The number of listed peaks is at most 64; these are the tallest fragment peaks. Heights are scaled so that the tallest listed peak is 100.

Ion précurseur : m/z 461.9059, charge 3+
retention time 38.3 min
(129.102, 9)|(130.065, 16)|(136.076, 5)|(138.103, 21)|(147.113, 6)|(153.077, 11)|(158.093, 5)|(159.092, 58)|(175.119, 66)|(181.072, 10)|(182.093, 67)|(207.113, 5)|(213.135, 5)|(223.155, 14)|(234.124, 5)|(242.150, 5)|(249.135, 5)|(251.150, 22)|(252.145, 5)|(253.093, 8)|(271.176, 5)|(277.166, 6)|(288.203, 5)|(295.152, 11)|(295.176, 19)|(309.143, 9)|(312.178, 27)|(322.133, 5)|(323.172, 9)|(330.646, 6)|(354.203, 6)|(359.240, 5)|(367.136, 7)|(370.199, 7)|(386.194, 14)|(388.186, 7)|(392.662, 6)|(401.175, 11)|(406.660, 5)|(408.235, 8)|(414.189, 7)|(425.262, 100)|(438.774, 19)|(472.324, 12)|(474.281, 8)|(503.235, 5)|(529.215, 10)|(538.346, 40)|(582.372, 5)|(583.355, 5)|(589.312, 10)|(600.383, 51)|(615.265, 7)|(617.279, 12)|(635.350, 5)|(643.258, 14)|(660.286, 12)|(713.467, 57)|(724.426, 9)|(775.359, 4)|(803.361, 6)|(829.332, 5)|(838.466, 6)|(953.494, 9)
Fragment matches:
a(1): 153.08
y(1)-NH3: 158.09
imm(W): 159.09
y(1): 175.12
b(1): 181.07
y(3)++: 213.14
int. LH-CO: 223.16
int. LH: 251.15
int. HD: 253.09
y(2)-NH3: 295.15
y(2): 312.18
b(5)-NH3++: 322.13
b(5)++: 330.65
y(5)-NH3++: 354.20
int. HDN: 367.14
y(3)-NH3: 408.24
y(3): 425.26
y(4): 538.35
b(5)-NH3: 643.26
b(5): 660.29
y(5): 724.43
b(6)-NH3: 829.33
y(6): 838.47
y(7): 953.49
Putative peptide: [Carbamyl]-HLHDNWILHR
Estimated probability: 99%
Formula: C62H90N22O15 | Calculated mass: 1382.6956 Da | Measured neutral mass: 1382.696 Da | Order not shown by the fragments: L2-H3

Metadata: The sample is from Homo sapiens. The sample: clinical group: histologically normal; time: adult; material: CD4+ T cells; extract: basic reversed-phase peptide fractionation; method: basic reversed-phase fractionation, LTQ Orbitrap Elite; fraction: 23. Cleaved with trypsin. The data were collected using HCD fragmentation.